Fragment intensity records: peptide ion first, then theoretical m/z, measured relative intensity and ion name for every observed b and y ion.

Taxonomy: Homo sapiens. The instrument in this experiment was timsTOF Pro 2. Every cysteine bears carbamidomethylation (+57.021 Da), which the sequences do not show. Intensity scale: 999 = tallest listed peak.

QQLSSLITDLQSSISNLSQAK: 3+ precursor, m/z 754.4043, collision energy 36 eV
346.208 307 y3
370.208 999 b3
374.203 384 y7²⁺
433.241 584 y4
457.241 430 b4
544.273 410 b5
581.807 481 y11²⁺
657.357 522 b6
660.367 492 y6
746.386 584 y14²⁺
747.400 692 y7
770.441 277 b7
860.484 635 y8
871.488 348 b8
947.516 563 y9
986.515 620 b9
1003.044 277 y19²⁺
1034.548 856 y10
1099.599 348 b10
1162.606 246 y11
1275.690 241 y12
1314.690 359 b12
1491.765 190 y14

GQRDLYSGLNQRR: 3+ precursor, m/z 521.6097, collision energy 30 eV
439.212 66 b8²⁺
457.215 688 b4
497.265 999 y8²⁺
553.807 787 y9²⁺
570.299 251 b5
573.322 715 y4
611.320 767 y10²⁺
616.805 536 b11²⁺
689.371 582 y11²⁺
694.855 774 b12²⁺
733.363 695 b6
820.395 496 b7
877.416 490 b8
990.500 423 b9

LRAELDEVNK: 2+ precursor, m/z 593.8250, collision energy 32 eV
261.156 120 y2
270.192 495 b2
341.230 437 b3
360.224 562 y3
470.272 562 b4
489.267 600 y4
583.356 298 b5
604.294 336 y5
698.383 485 b6
717.378 428 y6
827.426 999 b7
846.420 58 y7
917.457 547 y8
926.494 461 b8
1040.537 341 b9
1073.559 269 y9

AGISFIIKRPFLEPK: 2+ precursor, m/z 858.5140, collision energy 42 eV
486.292 990 y4
633.361 833 y5
730.413 805 y6
886.515 305 y7
986.615 814 b9
1014.609 721 y8
1127.693 768 y9
1240.778 999 y10
1474.878 259 y12

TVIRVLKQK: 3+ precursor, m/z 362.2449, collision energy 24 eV
275.171 530 y2
442.806 999 y7²⁺
470.309 464 b4
492.340 787 y8²⁺
516.350 313 y4
569.377 853 b5
615.419 510 y5
771.520 515 y6
810.556 363 b7

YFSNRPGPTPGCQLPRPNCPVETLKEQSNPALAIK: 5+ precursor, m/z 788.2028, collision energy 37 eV
311.139 598 b2
510.749 584 b9²⁺
512.214 591 b4
587.786 492 b11²⁺
599.843 464 y11²⁺
612.408 598 y6
668.315 570 b5
731.830 682 b13²⁺
771.430 162 y14²⁺
788.372 999 b14²⁺
813.483 429 y8
822.389 682 b7
869.491 978 y16²⁺
941.541 654 y9
949.506 619 y17²⁺
963.476 183 b17²⁺
1020.490 345 b9
1020.497 612 b18²⁺
1070.584 183 y10

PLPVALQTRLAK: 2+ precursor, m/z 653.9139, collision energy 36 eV
211.144 758 b2
308.197 388 b3
407.265 458 b4
478.302 594 b5
487.335 735 y4
588.383 364 y5
591.386 599 b6
716.441 505 y6
829.525 335 y7
900.562 999 y8
999.631 558 y9
1096.684 576 y10
1160.715 388 b11
1209.768 646 y11

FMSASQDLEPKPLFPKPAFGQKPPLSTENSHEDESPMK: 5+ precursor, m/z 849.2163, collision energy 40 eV
279.116 825 b2
366.148 777 b3
462.238 423 y4
524.217 423 b5
591.281 395 y5
652.276 791 b6
767.303 291 b7
835.350 666 y7
850.875 999 y15²⁺
899.402 728 y16²⁺
963.449 603 y17²⁺
993.014 715 b18²⁺
1059.441 444 y9
1165.042 319 y21²⁺
1213.568 603 y22²⁺
1331.630 451 b12

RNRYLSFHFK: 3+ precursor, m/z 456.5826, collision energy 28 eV
271.151 353 b2
294.181 213 y2
295.662 116 b4²⁺
395.720 322 b6²⁺
427.252 172 b3
431.240 210 y3
469.254 467 b7²⁺
471.248 162 y7²⁺
537.783 999 b8²⁺
590.316 230 b4
606.320 401 y9²⁺
611.317 285 b9²⁺
665.341 314 y5
703.400 293 b5
778.425 68 y6
937.500 793 b7
941.488 82 y7
1074.559 157 b8

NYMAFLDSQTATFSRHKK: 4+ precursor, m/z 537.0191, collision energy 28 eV
278.114 292 b2
409.154 421 b3
452.262 320 y7²⁺
538.304 639 y9²⁺
602.333 999 y10²⁺
627.260 408 b5
645.849 802 y11²⁺
655.400 829 y5
703.363 578 y12²⁺
740.344 190 b6
855.371 449 b7